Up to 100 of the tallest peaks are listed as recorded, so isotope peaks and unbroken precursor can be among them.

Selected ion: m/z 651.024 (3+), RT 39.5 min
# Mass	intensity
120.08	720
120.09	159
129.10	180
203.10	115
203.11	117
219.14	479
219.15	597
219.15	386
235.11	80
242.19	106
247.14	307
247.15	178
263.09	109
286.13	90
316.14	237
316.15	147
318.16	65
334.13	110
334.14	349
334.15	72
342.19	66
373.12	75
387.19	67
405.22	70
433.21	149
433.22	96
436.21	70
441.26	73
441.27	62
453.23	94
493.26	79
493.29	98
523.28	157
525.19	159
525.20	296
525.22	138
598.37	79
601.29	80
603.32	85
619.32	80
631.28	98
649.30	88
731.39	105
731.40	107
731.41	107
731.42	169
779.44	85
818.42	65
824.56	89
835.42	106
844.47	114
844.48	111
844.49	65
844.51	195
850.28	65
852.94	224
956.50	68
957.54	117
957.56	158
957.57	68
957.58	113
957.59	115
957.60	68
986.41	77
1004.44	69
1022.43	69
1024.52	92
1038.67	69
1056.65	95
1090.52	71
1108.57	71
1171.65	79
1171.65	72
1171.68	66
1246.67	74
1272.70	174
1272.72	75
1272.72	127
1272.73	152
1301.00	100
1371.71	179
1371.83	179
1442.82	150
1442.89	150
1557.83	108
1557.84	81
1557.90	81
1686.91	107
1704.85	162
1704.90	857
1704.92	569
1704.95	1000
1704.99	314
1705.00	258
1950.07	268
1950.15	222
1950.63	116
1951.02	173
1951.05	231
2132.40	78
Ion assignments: 603.32 -> y5, 731.41 -> y6 +K, 844.49 -> y7 +I, 957.57 -> y8 +I, 1056.65 -> y9 +V, 1171.68 -> y10 +D, 1272.72 -> y11 +T, 1371.83 -> y12 +V, 1442.82 -> y13 +A, 1557.84 -> y14 +D, 779.44 -> y14²⁺, 1704.92 -> y15 +F, 852.94 -> y15²⁺, 247.14 -> b2 +FV, 1038.67 -> y9-H2O, 1686.91 -> y15-H2O, 844.47 -> y15-NH3²⁺, 219.15 -> a2, 1951.05 -> precursor, 316.15 -> internal VTD, 334.14 -> internal FDA, 387.19 -> internal DAVT, 433.21 -> internal VFDA, 441.27 -> internal DVII, 120.08 -> imm. F
Possible peptides:
#1 FVFDAVTDVIIKNNLKD - firm, 99%
Chemical formula: C90H143N21O27; Theoretical neutral mass: 1950.0462 Da; Share of listed intensity explained: 30%; Bonds covered: 11 of 16; Order taken from the database: F1-V2, N13-D17

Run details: organism=Homo sapiens. Sample conditions: run type: fraction series; strain: IHW09063; material: HLA-homozygous B lymphoblastoid cells; medium: RPMI with 15% fetal bovine serum and sodium pyruvate; extract: HLA-DQ-bound peptides (SPVL3 antibody affinity eluate); fraction: RP-HPLC fraction 25. Digestion enzyme: none used. Data acquired on TripleTOF 5600.